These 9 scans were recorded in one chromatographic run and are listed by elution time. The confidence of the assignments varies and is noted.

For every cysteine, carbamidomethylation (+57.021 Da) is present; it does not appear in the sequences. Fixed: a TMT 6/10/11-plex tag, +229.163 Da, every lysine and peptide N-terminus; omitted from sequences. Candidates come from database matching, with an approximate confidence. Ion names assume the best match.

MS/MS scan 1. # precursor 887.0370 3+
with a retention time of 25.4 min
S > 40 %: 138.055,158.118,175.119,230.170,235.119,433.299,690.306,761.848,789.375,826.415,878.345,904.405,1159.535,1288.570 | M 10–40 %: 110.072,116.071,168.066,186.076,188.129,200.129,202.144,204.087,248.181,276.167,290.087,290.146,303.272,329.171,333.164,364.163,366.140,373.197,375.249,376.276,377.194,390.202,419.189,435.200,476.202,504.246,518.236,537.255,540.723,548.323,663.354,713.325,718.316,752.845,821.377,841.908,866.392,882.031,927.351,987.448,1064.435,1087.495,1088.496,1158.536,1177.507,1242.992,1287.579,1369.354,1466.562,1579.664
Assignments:
ion	m/z
y1 +R	175.119
y2 +D	290.146
y3 +E	419.189
y7^2+	476.202
y8^2+ +E	540.723
y14^2+	878.345
b1 +C	390.202
b2 +N	504.246
b4 +GE	690.306
b5 +V	789.375
b6 +D	904.405
b7 +C	1064.435
b12	1579.664
b19^2+	1242.992
y15-17^2+	927.351
tag ion	230.170
First choice: CNGEVDCITGEDESRCEEDR (99%)

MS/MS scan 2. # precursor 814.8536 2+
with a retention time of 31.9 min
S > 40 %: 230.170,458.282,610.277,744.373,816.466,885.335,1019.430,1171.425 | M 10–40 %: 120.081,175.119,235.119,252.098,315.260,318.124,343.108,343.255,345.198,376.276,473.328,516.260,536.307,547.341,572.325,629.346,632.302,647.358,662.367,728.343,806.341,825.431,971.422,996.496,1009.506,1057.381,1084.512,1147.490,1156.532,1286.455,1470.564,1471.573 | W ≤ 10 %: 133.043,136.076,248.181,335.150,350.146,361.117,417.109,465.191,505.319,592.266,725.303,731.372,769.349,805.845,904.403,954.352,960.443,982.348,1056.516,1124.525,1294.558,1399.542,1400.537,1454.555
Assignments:
ion	m/z
y1 +R	175.119
y2 +C	335.150
y4 +QF	610.277
y5 +D	725.303
y6 +C	885.335
y8 +GD	1057.381
y9 +N	1171.425
y10 +D	1286.455
b1 +L	343.255
b2 +D	458.282
b3 +N	572.325
b4 +G	629.346
b5 +D	744.373
b6 +C	904.403
b7 +D	1019.430
b8 +Q	1147.490
b9 +F	1294.558
y2-17	318.124
y3-17	465.191
y4-18	592.266
y7-18	982.348
a1	315.260
prec-18^2+	805.845
prec-17^2+	806.341
immonium F	120.081
immonium C(cam)	133.043
tag ion	230.170
First choice: LDNGDCDQFCR (99%)

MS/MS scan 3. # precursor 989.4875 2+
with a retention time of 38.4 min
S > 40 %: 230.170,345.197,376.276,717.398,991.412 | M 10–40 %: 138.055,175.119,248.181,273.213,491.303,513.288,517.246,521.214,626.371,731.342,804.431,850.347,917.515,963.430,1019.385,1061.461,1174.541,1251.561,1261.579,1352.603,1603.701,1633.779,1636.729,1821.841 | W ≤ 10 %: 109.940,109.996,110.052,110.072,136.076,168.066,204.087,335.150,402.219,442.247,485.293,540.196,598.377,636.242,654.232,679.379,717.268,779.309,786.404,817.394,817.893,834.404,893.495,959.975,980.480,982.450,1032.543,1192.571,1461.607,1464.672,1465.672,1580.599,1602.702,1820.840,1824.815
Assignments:
ion	m/z
y1 +K	376.276
y2 +D	491.303
y4 +PE	717.398
y5 +S	804.431
y6 +L	917.515
y7 +D	1032.543
y8 +C	1192.571
y9 +C	1352.603
y12 +PAL	1633.779
y12^2+	817.394
b1 +D	345.197
b2 +P	442.247
b3 +A	513.288
b4 +L	626.371
b5 +C	786.404
b7 +CD	1061.461
b8 +L	1174.541
b9 +S	1261.579
b12 +PED	1602.702
a3	485.293
a4	598.377
prec-18^2+	980.480
internal PALCCD	717.268
tag ion	230.170
y12^2+ isotope	817.893
b12 isotope	1603.701
First choice: DPALCCDLSPEDK (99%)

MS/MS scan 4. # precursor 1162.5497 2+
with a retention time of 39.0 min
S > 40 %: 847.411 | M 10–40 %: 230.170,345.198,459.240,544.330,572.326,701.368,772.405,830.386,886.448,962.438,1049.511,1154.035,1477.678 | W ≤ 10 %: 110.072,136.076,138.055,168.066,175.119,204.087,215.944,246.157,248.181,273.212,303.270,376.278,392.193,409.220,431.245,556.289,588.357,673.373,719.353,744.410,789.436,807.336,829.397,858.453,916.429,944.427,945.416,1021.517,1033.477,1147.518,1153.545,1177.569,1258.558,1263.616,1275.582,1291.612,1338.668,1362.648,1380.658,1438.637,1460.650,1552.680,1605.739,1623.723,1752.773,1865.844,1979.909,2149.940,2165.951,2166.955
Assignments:
ion	m/z
y1 +R	175.119
y2 +A	246.157
y3 +Y	409.220
y4 +F	556.289
y5 +Y	719.353
y6 +Q	847.411
y7 +D	962.438
y8 +A	1033.477
y9 +N	1147.518
y10 +Q	1275.582
y11 +Y	1438.637
y12 +N	1552.680
y13 +A	1623.723
y14 +E	1752.773
y15 +L	1865.844
b1 +D	345.198
b2 +N	459.240
b3 +L	572.326
b4 +E	701.368
b5 +A	772.405
b6 +N	886.448
b7 +Y	1049.511
b8 +Q	1177.569
b9 +N	1291.612
b10 +A	1362.648
b11 +D	1477.678
b12 +Q	1605.739
y3-17	392.193
y6-17	830.386
y7-18	944.427
y7-17	945.416
y10-17	1258.558
b11-17	1460.650
a2	431.245
a3	544.330
a4	673.373
a5	744.410
a6	858.453
a7	1021.517
a9	1263.616
prec-18^2+	1153.545
prec-17^2+	1154.035
immonium Y	136.076
tag ion	230.170
First choice: DNLEANYQNADQYFYAR (99%)

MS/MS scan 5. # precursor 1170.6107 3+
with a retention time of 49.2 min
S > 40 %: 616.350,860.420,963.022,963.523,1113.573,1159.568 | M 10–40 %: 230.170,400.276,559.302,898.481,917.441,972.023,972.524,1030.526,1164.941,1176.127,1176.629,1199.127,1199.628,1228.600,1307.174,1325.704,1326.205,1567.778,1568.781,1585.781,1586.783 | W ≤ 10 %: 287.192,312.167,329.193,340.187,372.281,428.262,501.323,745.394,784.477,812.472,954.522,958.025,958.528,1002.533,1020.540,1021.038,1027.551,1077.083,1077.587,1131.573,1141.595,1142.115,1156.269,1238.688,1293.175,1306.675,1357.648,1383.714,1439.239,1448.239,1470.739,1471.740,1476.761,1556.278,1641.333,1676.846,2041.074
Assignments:
ion	m/z
y3 +GPR	329.193
y4 +V	428.262
y5 +M	559.302
y8 +PLE	898.481
y10 +SQ	1113.573
y11 +D	1228.600
y14 +PLE	1567.778
y15^2+ +K	963.022
y19^2+	1176.127
y22^2+ +GLE	1325.704
b1 +G	287.192
b2 +L	400.276
b3 +T	501.323
b4 +D	616.350
b5 +E	745.394
b6 +D	860.420
b7 +G	917.441
b8 +L	1030.526
b9 +E	1159.568
b13	1585.781
b14^2+ +K	972.023
b15^2+ +P	1020.540
b16^2+ +L	1077.083
b18^2+ +ED	1199.127
b20^2+ +SQ	1306.675
y3-17	312.167
a2	372.281
a8	1002.533
a9	1131.573
prec-17^3+	1164.941
internal LEP	340.187
internal PTIDK	784.477
tag ion	230.170
y15^2+ isotope	963.523
b14^2+ isotope	972.524
b15^2+ isotope	1021.038
b16^2+ isotope	1077.587
y19^2+ isotope	1176.629
b18^2+ isotope	1199.628
b20^2+ isotope	1307.174
y22^2+ isotope	1326.205
y14 isotope	1568.781
b13 isotope	1586.783
First choice: GLTDEDGLEPTIDKPLEDSQPLEMVGPR (99%)

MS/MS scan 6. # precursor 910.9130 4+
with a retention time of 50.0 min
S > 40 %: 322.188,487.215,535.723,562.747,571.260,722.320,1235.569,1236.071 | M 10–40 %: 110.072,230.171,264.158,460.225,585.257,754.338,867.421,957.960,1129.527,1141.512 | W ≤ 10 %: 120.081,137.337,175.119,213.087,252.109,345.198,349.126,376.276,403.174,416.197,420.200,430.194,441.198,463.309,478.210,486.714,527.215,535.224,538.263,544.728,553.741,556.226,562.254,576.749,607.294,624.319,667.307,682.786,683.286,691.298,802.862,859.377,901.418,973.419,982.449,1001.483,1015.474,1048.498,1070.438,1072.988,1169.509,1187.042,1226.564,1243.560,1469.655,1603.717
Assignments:
ion	m/z
y1 +R	175.119
b1 +D	345.198
b2 +D	460.225
b3 +F	607.294
b4 +D	722.320
b5 +H	859.377
b5^2+	430.194
b7^2+ +DN	544.728
b7-18	1070.438
b7-18^2+	535.723
b8-18	1169.509
b8-18^2+	585.257
b10-18^2+	691.298
internal PDID	441.198
internal PDIDD	556.226
immonium H	110.072
immonium F	120.081
tag ion	230.171
First choice: DDFDHDNVPDIDDICPENFDISETDFRR (85%)

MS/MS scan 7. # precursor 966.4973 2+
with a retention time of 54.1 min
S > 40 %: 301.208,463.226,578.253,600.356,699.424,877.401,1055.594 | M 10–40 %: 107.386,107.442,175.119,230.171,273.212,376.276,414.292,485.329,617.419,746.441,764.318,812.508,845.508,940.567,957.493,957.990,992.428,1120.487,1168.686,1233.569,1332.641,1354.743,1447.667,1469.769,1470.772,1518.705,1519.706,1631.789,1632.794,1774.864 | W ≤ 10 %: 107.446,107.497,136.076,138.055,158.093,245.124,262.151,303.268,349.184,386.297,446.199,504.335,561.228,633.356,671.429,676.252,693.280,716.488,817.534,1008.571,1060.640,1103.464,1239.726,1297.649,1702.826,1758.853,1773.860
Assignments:
ion	m/z
y1 +R	175.119
y2 +S	262.151
y3 +S	349.184
y4 +N	463.226
y5 +D	578.253
y6 +D	693.280
y7 +A	764.318
y8 +I	877.401
y9 +D	992.428
y10 +Q	1120.487
y11 +L	1233.569
y12 +V	1332.641
y13 +D	1447.667
y14 +A	1518.705
y15 +L	1631.789
b1 +A	301.208
b2 +L	414.292
b3 +A	485.329
b4 +D	600.356
b5 +V	699.424
b6 +L	812.508
b7 +Q	940.567
b8 +D	1055.594
b9 +I	1168.686
b10 +A	1239.726
b11 +D	1354.743
b12 +D	1469.769
y1-17	158.093
y2-17	245.124
y4-17	446.199
y5-17	561.228
y6-17	676.252
y10-17	1103.464
a1	273.212
a2	386.297
a5	671.429
prec-18^2+	957.493
prec-17^2+	957.990
tag ion	230.171
b12 isotope	1470.772
y14 isotope	1519.706
y15 isotope	1632.794
First choice: ALADVLQDIADDNSSR (99%)

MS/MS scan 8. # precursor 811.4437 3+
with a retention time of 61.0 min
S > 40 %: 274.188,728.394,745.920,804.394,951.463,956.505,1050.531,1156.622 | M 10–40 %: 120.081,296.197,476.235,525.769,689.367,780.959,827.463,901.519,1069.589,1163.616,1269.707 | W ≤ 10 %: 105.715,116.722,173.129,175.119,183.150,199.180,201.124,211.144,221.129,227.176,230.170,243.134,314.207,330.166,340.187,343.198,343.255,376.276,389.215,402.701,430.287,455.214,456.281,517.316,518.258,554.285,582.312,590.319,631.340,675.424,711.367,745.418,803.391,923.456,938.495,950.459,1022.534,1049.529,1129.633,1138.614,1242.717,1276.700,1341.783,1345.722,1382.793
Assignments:
ion	m/z
y1 +R	175.119
y2 +V	274.188
y3 +D	389.215
y4 +E	518.258
y5 +L	631.340
y6 +P	728.394
y7 +V	827.463
y8 +E	956.505
y9 +L	1069.589
y10 +S	1156.622
y11 +L	1269.707
y12 +L	1382.793
b1 +L	343.255
b2 +S	430.287
b3 +S	517.316
b5 +GD	689.367
b6 +D	804.394
b7 +F	951.463
b8 +V	1050.531
b9 +L	1163.616
b10 +L	1276.700
y6-17	711.367
y8-18	938.495
y10-18	1138.614
b11-18	1345.722
a8	1022.534
internal LS-28	173.129
internal PL-28	183.150
internal LL-28	199.180
internal LS	201.124
internal PL	211.144
internal LL	227.176
internal LE	243.134
internal LLS-18	296.197
internal LLS	314.207
internal SLE	330.166
internal PLE	340.187
internal PLED	455.214
internal PLEDV	554.285
immonium F	120.081
tag ion	230.170
First choice: LSSGDDFVLLSLEVPLEDVR (99%)

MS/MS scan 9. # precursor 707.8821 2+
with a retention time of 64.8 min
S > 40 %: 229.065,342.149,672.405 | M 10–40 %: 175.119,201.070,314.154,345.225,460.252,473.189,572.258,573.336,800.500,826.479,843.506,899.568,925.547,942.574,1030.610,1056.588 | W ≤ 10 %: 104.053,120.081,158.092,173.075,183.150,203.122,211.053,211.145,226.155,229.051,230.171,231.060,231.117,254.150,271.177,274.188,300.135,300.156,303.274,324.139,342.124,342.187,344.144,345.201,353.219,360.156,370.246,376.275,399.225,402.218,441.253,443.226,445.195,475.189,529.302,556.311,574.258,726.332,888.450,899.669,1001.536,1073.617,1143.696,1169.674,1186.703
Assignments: -
First choice: not identified

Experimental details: Source species: Mus musculus. Conditions of this sample: strain: NOD; fraction: HiRIEF fraction 02. The digestion used trypsin. Acquired on Q Exactive HF with HCD.